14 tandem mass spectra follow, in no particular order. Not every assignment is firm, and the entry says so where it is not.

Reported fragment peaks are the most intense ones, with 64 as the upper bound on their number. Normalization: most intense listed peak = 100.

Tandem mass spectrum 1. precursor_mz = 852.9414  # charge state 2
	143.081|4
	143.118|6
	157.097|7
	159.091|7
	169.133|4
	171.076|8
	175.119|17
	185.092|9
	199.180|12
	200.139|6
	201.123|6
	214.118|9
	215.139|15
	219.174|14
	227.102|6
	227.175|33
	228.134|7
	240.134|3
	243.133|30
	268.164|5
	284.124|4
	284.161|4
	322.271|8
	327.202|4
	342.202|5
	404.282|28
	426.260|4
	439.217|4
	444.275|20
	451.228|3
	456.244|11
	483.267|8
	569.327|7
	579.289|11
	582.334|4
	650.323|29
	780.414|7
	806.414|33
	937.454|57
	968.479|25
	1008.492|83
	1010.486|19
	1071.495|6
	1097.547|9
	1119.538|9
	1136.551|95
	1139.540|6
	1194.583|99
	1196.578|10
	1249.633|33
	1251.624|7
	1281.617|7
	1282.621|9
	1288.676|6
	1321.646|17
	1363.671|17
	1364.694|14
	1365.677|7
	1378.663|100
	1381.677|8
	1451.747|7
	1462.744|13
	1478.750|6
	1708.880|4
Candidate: LEVNLQAMK[Formyl]AQFER [0.90]
PTMs: formylation on K9 | Cleavages seen: 11 of 13 | Taxon: Homo sapiens
Ion assignments: 175.12 y1, 200.14 internal NL-CO, 214.12 internal VN, 215.14 a2, 228.13 internal NL, 243.13 b2, 327.20 internal VNL, 342.20 b3, 439.22 b4-NH3, 451.23 y3, 456.24 b4, 569.33 b5, 579.29 y4, 650.32 y5, 806.41 y6, 937.45 y7, 1008.49 y8, 1136.55 y9, 1249.63 y10, 1363.67 y11, 1462.74 y12

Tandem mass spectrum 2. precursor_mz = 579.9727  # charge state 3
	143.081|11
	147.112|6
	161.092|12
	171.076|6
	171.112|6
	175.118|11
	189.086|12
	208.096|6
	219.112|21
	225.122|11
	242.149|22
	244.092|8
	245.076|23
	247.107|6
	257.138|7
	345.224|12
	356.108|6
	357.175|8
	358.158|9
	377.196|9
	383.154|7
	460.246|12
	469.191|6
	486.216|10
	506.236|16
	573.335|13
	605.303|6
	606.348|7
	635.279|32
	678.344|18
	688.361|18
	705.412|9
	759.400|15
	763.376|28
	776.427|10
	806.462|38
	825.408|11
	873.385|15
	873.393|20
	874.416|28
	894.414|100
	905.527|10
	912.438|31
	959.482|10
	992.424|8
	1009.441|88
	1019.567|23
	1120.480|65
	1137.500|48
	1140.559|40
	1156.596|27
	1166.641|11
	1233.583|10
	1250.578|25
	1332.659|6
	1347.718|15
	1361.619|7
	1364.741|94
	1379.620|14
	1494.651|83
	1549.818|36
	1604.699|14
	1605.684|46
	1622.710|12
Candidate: none found

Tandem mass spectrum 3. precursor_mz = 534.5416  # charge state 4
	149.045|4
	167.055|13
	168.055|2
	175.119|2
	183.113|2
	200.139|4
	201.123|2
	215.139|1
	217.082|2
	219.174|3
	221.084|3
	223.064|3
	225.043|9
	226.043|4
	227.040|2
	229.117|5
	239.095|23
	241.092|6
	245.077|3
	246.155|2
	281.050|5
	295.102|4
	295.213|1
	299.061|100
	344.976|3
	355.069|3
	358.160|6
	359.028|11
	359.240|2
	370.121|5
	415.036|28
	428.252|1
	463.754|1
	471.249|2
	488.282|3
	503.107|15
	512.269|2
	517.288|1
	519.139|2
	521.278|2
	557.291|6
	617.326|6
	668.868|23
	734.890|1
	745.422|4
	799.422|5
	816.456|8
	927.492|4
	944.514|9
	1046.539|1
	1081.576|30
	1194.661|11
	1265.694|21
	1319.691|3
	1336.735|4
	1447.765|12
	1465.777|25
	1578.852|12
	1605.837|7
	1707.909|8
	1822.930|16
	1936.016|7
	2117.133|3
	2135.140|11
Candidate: none found

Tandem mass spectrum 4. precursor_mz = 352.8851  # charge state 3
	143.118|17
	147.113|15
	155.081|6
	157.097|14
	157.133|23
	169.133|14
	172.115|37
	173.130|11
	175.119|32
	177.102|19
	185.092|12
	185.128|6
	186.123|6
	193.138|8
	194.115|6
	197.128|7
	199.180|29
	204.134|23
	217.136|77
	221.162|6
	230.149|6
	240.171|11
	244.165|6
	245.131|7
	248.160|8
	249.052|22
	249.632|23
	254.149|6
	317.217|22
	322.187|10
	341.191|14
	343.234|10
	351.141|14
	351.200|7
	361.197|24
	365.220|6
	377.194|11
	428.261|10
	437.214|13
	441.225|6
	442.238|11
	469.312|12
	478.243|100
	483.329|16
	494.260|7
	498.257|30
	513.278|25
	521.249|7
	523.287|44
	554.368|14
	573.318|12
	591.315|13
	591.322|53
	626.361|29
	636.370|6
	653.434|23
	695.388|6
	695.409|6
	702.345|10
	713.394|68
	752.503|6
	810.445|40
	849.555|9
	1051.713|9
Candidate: SK[Methyl]LPNSVLGK [0.40]
Ion assignments: 147.11 y1, 186.12 y2-H2O, 204.13 y2, 230.15 b2, 317.22 y3, 343.23 b3

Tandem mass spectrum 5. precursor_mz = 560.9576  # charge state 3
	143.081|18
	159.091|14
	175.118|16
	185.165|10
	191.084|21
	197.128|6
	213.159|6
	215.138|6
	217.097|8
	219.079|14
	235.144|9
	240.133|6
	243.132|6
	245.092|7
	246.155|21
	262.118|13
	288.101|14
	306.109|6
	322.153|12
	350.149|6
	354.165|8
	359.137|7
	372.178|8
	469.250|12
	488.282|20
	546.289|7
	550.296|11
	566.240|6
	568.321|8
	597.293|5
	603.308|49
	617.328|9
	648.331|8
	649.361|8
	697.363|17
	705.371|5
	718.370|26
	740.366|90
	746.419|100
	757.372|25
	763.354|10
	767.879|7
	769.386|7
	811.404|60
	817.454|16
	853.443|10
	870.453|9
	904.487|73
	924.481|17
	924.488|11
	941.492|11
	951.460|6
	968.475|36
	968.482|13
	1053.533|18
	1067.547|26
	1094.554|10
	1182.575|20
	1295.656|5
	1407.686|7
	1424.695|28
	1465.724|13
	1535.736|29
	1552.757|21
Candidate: KQELELVVSELEAR, carrying a potassium ion in place of a proton (+37.956 Da) at an undetermined site [0.90]
Taxon: Homo sapiens
Ion assignments: 175.12 y1, 240.13 b2-NH3, 246.16 y2, 354.17 internal ELE-H2O, 372.18 internal ELE, 488.28 y4, 597.29 b10++, 648.33 y11++, 767.88 y13-H2O++, 1053.53 y9, 1182.58 y10, 1295.66 y11, 1407.69 y12-NH3, 1424.70 y12, 1535.74 y13-NH3, 1552.76 y13

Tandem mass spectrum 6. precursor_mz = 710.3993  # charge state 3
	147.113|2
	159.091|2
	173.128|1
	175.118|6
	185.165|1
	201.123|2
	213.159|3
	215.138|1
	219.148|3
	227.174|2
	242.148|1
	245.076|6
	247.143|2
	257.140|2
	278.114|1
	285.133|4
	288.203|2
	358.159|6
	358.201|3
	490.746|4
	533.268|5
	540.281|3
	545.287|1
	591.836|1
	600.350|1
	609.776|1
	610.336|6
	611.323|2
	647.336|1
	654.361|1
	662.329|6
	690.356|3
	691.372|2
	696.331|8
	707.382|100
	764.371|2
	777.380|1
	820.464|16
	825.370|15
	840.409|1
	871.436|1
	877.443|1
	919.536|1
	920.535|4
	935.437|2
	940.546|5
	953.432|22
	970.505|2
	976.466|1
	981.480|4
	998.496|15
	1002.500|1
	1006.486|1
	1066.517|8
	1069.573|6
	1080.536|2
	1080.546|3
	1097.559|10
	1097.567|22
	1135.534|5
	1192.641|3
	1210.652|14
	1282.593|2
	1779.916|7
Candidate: unknown

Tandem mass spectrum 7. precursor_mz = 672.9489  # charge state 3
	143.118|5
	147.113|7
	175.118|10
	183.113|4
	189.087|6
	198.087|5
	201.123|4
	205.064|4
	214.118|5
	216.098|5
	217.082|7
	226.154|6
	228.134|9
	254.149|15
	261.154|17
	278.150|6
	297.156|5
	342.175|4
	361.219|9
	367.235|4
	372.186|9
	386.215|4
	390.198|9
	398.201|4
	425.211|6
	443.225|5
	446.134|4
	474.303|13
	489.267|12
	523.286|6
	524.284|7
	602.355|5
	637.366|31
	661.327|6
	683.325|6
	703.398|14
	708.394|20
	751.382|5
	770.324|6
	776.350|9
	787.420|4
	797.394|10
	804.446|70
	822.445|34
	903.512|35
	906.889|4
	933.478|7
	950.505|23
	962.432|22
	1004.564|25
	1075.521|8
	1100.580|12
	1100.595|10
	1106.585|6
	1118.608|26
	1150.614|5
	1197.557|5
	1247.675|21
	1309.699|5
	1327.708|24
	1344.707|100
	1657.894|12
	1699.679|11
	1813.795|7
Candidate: not identified

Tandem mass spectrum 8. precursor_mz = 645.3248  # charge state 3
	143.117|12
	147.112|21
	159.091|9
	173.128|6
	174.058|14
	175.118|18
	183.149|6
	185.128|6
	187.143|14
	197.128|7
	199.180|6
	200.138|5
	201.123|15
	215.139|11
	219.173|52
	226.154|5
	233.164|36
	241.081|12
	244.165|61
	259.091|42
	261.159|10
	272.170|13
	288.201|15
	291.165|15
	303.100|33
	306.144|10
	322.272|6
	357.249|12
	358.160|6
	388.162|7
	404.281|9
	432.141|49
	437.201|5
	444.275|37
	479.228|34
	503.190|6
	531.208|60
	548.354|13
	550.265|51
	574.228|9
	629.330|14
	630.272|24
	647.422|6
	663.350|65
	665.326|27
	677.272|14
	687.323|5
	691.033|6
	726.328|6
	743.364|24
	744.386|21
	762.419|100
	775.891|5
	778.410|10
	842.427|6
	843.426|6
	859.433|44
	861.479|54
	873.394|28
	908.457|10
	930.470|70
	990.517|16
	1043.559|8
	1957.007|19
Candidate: FLDGDELTLADC[Carbamidomethyl]NLLPK [0.90]
PTMs: carbamidomethylation on C12 | Cleavages seen: 8 of 16
Ion assignments: 147.11 y1, 226.15 y2-H2O, 233.16 a2, 244.17 y2, 261.16 b2, 357.25 y3, 358.16 internal DEL, 388.16 internal C[Carbamidomethyl]NL, 503.19 internal DC[Carbamidomethyl]NL, 677.27 b6, 859.43 y7, 873.39 b8-H2O, 930.47 y8, 1043.56 y9

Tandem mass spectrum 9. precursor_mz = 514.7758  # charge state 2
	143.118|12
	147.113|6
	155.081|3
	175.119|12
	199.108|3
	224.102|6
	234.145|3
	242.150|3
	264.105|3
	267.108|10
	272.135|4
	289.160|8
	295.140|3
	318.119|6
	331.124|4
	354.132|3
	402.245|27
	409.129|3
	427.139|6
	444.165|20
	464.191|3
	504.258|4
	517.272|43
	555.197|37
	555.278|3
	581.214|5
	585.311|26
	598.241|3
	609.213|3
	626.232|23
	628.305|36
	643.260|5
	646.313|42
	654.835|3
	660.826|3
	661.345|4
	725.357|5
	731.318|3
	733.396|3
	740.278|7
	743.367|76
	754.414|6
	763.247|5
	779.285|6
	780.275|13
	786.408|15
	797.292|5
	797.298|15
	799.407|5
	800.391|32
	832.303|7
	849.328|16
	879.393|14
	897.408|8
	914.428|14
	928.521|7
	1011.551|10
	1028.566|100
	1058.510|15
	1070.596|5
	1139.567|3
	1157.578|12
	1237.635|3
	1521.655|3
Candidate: SK[Methyl]MIYASSK [0.35]
Ion assignments: 147.11 y1, 234.15 y2, 555.28 y5, 799.41 y7

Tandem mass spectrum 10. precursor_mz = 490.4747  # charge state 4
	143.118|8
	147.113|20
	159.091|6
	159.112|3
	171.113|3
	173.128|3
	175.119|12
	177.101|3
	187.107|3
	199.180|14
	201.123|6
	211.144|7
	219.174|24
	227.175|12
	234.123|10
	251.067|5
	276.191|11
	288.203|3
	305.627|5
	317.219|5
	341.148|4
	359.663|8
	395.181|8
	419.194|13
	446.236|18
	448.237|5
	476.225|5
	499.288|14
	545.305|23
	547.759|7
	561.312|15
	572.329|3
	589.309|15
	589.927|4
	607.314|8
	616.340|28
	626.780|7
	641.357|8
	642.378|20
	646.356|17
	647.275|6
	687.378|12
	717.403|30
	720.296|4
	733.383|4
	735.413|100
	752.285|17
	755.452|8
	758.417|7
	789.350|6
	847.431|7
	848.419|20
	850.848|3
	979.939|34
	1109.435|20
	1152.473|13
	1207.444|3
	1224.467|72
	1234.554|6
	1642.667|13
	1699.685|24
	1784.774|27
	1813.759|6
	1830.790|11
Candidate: AGTQIENIDEDFRDGLK with a calcium ion in place of two protons (+37.947 Da); the site is not settled [0.90]
Taxon: Homo sapiens
Ion assignments: 147.11 y1, 159.11 y3++, 317.22 y3, 341.15 b4-NH3, 476.23 internal FRDG, 547.76 y9++, 717.40 y6-H2O, 735.41 y6, 752.29 b7, 979.94 precursor++, 1109.44 b10, 1207.44 b11-NH3, 1224.47 b11, 1642.67 b14, 1699.69 b15

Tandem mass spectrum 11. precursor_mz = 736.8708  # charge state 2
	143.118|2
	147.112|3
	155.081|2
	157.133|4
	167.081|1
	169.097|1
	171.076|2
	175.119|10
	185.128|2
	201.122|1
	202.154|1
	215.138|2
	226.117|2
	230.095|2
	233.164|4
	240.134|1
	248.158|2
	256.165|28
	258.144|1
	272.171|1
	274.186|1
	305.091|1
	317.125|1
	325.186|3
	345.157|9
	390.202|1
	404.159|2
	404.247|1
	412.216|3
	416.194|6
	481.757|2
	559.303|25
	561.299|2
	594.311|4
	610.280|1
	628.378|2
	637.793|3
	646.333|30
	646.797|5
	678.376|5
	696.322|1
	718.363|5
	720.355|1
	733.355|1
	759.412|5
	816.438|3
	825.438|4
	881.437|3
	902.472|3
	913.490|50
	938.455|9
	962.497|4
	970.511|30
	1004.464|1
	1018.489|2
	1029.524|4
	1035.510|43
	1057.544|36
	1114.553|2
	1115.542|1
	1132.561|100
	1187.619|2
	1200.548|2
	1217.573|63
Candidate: VK[Formyl]C[Carbamidomethyl]SGPGLSPGMVR [0.90]
PTMs: formylation on K2 and carbamidomethylation on C3 | Cleavages seen: 10 of 13 | Taxon: Homo sapiens
Ion assignments: 155.08 internal GP, 175.12 y1, 201.12 internal LS, 240.13 internal GLS-H2O, 256.17 b2, 258.14 internal GLS, 274.19 y2, 305.09 internal C[Carbamidomethyl]SG, 317.13 internal K[Formyl]C[Carbamidomethyl], 325.19 internal GPGL, 404.16 internal K[Formyl]C[Carbamidomethyl]S, 416.19 b3, 559.30 y5, 646.33 y6, 759.41 y7, 816.44 y8, 913.49 y9, 970.51 y10, 1057.54 y11, 1200.55 y12-NH3, 1217.57 y12

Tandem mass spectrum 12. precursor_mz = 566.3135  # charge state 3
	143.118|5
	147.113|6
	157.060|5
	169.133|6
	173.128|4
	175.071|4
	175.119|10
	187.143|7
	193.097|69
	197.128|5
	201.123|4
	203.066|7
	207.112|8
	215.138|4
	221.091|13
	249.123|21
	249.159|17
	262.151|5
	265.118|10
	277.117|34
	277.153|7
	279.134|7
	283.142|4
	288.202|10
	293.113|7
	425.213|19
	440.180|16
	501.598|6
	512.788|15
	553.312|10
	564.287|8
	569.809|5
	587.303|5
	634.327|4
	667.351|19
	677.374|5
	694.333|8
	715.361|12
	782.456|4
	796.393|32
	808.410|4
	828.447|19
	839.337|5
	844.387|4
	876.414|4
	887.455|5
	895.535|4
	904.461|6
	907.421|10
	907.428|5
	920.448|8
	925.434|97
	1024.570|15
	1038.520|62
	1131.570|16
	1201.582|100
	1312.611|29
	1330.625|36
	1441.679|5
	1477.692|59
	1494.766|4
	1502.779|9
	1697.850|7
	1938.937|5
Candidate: E[Methyl]TVK[Methyl]NDLPVNEAAIR [0.30] / E[Methyl]TVKND[Methyl]LPVNEAAIR [0.05]
These differ only in where the modification sits.
Ion assignments (first sequence): 175.12 y1, 288.20 y2, 512.79 b9++, 569.81 b10++, 634.33 b11++, 677.37 y12++, 715.36 b6, 828.45 b7, 1024.57 b9

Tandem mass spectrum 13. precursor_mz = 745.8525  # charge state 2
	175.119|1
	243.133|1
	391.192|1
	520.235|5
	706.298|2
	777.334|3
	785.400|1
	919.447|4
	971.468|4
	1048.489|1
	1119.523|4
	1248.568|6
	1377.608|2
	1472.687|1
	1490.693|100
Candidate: LEEAEK[Methyl]AADESER [0.90]
PTMs: methylation on K6 | Cleavages seen: 10 of 12
Ion assignments: 175.12 y1, 243.13 b2, 391.19 y3, 520.24 y4, 706.30 y6, 777.33 y7, 785.40 b7, 919.45 y8, 971.47 b9, 1048.49 y9, 1119.52 y10, 1248.57 y11, 1377.61 y12, 1490.69 precursor

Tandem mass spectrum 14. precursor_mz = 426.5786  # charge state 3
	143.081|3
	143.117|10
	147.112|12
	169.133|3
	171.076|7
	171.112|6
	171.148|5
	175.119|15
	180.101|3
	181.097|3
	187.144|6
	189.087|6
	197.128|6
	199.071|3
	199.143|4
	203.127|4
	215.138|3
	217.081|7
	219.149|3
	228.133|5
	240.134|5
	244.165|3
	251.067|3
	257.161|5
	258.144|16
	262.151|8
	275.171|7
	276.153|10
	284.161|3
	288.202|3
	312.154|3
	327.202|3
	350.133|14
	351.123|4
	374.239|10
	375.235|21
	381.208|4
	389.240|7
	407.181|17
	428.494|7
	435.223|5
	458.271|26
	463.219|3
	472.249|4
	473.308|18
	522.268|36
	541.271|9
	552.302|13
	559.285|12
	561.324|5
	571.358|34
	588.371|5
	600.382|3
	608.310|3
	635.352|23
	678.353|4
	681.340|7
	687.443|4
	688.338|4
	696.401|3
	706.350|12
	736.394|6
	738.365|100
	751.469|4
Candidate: GK[Methyl]GASGSFVVVQK [0.80]
Ion assignments: 147.11 y1, 240.13 b3-NH3, 257.16 b3, 258.14 y2-NH3, 275.17 y2, 374.24 y3, 472.25 b6, 473.31 y4, 541.27 b7-H2O, 559.29 b7, 678.35 a8, 688.34 b8-H2O, 706.35 b8

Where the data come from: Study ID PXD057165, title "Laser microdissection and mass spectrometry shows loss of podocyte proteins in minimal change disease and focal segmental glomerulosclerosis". This sample is of Homo sapiens origin. For digestion, trypsin was used. Mass spectrometer used: Q Exactive.